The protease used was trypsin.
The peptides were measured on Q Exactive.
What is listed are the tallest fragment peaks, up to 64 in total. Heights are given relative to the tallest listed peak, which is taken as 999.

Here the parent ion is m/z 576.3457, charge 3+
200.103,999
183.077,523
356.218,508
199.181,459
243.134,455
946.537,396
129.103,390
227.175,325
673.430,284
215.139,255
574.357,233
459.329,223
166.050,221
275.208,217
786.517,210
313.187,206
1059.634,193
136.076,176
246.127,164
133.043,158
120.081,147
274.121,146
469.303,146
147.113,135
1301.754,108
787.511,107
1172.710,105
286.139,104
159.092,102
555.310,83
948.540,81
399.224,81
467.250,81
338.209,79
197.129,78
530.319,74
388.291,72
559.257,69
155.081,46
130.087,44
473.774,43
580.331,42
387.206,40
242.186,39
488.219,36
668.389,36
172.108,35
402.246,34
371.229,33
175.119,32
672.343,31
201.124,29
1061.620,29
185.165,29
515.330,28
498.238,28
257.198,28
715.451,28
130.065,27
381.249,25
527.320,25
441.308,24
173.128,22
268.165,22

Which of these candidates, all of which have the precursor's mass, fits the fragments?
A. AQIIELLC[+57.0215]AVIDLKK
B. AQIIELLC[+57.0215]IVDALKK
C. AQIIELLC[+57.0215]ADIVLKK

Pick B, AQIIELLC[+57.0215]IVDALKK. The number of matched b and y ions is 14 for A, 17 for B and 14 for C.

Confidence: firm, 99%
Peaks accounted for: b2 = 200.103; b2-NH3 = 183.077; IIE internal = 356.218; II-CO internal = 199.181; IE internal = 243.134; y8 = 946.537; y1-H2O = 129.103; II internal = 227.175; y6 = 673.430; IE-CO internal = 215.139; y5 = 574.357; y4 = 459.329; y2 = 275.208; y7 = 786.517; b3 = 313.187; y9 = 1059.634; LC[+57.0215]-CO internal = 246.127; C(cam) immonium = 133.043; LC[+57.0215] internal = 274.121; IIEL internal = 469.303; y1 = 147.113; y11 = 1301.754; y10 = 1172.710; VDA internal = 286.139; b5 = 555.310; IVDA internal = 399.224; IIE-H2O internal = 338.209; y9²⁺ = 530.319; y3 = 388.291; y1-NH3 = 130.087; y8²⁺ = 473.774; LLC[+57.0215] internal = 387.206; LK internal = 242.186; C[+57.0215]IVD internal = 488.219; b6 = 668.389; a2 = 172.108; y2-H2O = 257.198; a5 = 527.320